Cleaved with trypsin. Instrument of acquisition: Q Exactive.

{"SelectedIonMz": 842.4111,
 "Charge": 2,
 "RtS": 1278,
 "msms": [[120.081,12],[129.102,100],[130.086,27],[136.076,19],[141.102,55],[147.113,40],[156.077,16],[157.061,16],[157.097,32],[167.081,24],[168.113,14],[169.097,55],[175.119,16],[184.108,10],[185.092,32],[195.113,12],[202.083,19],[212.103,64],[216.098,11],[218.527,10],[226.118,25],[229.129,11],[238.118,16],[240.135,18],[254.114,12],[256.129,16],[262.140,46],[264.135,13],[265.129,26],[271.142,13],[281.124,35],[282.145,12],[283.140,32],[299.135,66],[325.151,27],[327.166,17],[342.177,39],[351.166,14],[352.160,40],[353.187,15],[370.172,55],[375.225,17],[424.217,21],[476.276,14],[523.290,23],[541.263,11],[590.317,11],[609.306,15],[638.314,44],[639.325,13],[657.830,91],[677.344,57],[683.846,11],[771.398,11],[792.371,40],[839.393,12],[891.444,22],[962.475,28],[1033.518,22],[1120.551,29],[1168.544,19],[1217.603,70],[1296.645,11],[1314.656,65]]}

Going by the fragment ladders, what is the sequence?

The precursor ion at m/z 842.4111 carries charge 2+, so its neutral mass is 1682.808 Da.

y-ion series, C-terminus onward, starting at 19.018 (water plus a proton):
y1 147.113: +128.095 = K
y2 262.140: +115.027 = D
y3 375.225: +113.085 = L/I
y4 476.276: +101.051 = T
y5 590.317: +114.041 = N
y6 677.344: +87.027 = S
y7 792.371: +115.027 = D
y8 891.444: +99.073 = V
y9 962.475: +71.031 = A
y10 1033.518: +71.043 = A
y11 1120.551: +87.033 = S
y12 1217.603: +97.052 = P
y13 1314.656: +97.053 = P
Whole peptide (MH+) minus the last y ion: 369.16 = an unresolved gap

b series (read from the N-terminus; start 1.007, a proton):
b2 169.097: +168.090 = a gap, perhaps A + P
b3 283.140: +114.043 = N
b4 370.172: +87.032 = S

Combined: <168.090>NSPPSAAVDSNTLDK. These steps give only the mass of each gap. Read L as L or I.

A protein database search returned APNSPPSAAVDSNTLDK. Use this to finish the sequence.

168.090 Da is AP, whose residues add up to 168.090.
Its calculated mass is 1682.811 Da, and the precursor gives 1682.808.

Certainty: 0.99
Fragment annotation: 129.10 y1-H2O; 130.09 y1-NH3; 141.10 a2; 147.11 y1; 157.10 int SP-CO; 167.08 int SP-H2O; 169.10 b2; 184.11 int PN-CO; 185.09 int SP; 195.11 int PP; 202.08 int NS; 212.10 int PN; 216.10 int NT; 238.12 int PSA-H2O; 256.13 int PSA; 262.14 y2; 264.14 int SPP-H2O; 265.13 b3-H2O; 281.12 int PNS-H2O; 282.15 int SPP; 283.14 b3; 299.14 int PNS; 327.17 int PSAA; 342.18 a4; 352.16 b4-H2O; 370.17 b4; 375.23 y3; 424.22 int PPSAA; 476.28 y4; 523.29 int PPSAAV; 541.26 int PSAAVD; 590.32 y5; 609.31 y12++; 657.83 y13++; 677.34 y6; 792.37 y7; 891.44 y8; 962.48 y9; 1033.52 y10; 1120.55 y11; 1217.60 y12; 1296.65 y13-H2O; 1314.66 y13